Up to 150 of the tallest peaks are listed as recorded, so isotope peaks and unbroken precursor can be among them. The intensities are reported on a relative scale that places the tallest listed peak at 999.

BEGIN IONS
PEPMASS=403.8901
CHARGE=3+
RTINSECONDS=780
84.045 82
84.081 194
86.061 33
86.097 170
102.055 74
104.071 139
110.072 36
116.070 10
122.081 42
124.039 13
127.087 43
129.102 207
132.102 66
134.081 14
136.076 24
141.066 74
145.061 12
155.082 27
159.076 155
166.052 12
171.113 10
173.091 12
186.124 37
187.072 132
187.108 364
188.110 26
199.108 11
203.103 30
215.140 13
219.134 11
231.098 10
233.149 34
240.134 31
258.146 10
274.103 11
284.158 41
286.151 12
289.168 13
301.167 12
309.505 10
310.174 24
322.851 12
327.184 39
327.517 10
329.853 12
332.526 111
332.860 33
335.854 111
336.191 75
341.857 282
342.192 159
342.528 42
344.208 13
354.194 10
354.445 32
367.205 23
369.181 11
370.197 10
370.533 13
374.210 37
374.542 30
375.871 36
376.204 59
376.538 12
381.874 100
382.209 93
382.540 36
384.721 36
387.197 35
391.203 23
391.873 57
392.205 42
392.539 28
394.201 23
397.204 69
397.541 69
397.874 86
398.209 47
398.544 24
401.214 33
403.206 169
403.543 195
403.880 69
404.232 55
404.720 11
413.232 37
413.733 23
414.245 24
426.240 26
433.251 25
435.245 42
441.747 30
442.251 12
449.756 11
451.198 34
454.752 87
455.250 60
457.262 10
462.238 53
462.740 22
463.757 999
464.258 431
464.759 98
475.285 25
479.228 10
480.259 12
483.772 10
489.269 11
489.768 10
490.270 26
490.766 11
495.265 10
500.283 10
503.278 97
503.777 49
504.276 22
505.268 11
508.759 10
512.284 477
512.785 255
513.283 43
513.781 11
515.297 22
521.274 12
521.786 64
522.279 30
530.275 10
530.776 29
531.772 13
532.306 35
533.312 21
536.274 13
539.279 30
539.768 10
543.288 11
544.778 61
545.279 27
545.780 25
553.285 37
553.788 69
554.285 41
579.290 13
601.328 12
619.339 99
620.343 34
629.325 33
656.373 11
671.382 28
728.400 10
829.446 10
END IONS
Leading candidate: REKEKPTGPPA (confidence 99%)
Modifications: none
Mass error: -2.4 ppm
Matched intensity: 43%
Cleavages seen: 8 of 10
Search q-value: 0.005
Protein's organism: Homo sapiens
Stretches of unproven order: R1-E2, P10-A11
Explained peaks: 84.045 is immonium E-H2O, 84.081 is immonium K-NH3, 102.055 is immonium E, 187.108 is y2, 188.110 is y2+i, 284.158 is y3, 286.151 is b2, 376.204 is b6-NH3^2, 384.721 is b6^2, 414.245 is b3, 426.240 is b7-H2O^2, 435.245 is b7^2, 454.752 is b8-H2O^2, 455.250 is b8-H2O^2+i, 463.757 is b8^2, 464.258 is b8^2+i, 464.759 is b8^2+2i, 503.278 is b9-H2O^2, 503.777 is b9-H2O^2+i, 504.276 is b9-H2O^2+2i, 512.284 is b9^2, 512.785 is b9^2+i, 513.283 is b9^2+2i, 513.781 is b9^2+3i, 515.297 is a4, 521.274 is y6-H2O, 539.279 is y6, 543.288 is b4, 671.382 is b5
Further peaks fit a co-eluting peptide: TERIEKERM(ox) (3+), giving 166.052 is y1, 231.098 is b2, 387.197 is b3, 451.198 is y3, 500.283 is b4, 579.290 is y4, 629.325 is b5

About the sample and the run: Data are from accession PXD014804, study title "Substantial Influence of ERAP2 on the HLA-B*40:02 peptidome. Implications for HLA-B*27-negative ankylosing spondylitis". The sample originates from Homo sapiens. Experimental condition: strain: HMy2.C1R transfected with HLA-B*40:02; material: B lymphoblastoid cells; extract: HLA class I-bound peptides (W6/32 immunoaffinity, acid elution). Data were acquired on peptides that had not been treated with a protease. Mass spectrometer: Q Exactive. Fragmentation method: HCD.